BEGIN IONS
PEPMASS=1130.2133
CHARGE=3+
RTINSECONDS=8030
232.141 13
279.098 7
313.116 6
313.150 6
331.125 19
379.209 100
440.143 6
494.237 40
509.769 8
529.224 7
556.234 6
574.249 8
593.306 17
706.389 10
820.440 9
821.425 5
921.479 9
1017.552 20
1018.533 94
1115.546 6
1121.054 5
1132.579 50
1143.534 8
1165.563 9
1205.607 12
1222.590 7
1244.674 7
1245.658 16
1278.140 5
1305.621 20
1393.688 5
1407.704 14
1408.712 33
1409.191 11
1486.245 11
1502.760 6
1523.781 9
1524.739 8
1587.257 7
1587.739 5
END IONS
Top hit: TNDSGVNQYGLRPVNSYDYLNPTNLVN[Deamidated]FGR
Confidence: 0.99
PTMs: deamidation on N27 | Elemental formula: C148H222N42O50 | Error: +1.8 ppm | Share of listed intensity explained: 79% | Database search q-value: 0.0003 | Species: Leishmania tarentolae | Residues the ladder does not order: T1-N2, G5-V6, N7-Y9, G10-R12, P13-D18, G29-R30
Labelled peaks:
m/z 232.141: y2
m/z 279.098: int. YD
m/z 313.116: b3-H2O
m/z 313.150: int. NPT
m/z 331.125: b3
m/z 379.209: y3
m/z 494.237: y4
m/z 509.769: y9++
m/z 556.234: b6-H2O
m/z 574.249: b6
m/z 593.306: y5
m/z 706.389: y6
m/z 820.440: y7
m/z 921.479: y8
m/z 1018.533: y9
m/z 1115.546: y10-NH3
m/z 1132.579: y10
m/z 1205.607: y21++
m/z 1245.658: y11
m/z 1278.140: y22-H2O++
m/z 1305.621: b12
m/z 1408.712: y12
m/z 1486.245: y26++
m/z 1587.257: y28++

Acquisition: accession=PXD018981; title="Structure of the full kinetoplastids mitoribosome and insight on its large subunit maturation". Organisms in this study: Leishmania tarentolae and Trypanosoma cruzi cruzi. Proteolysis: trypsin. Instrument | Q Exactive.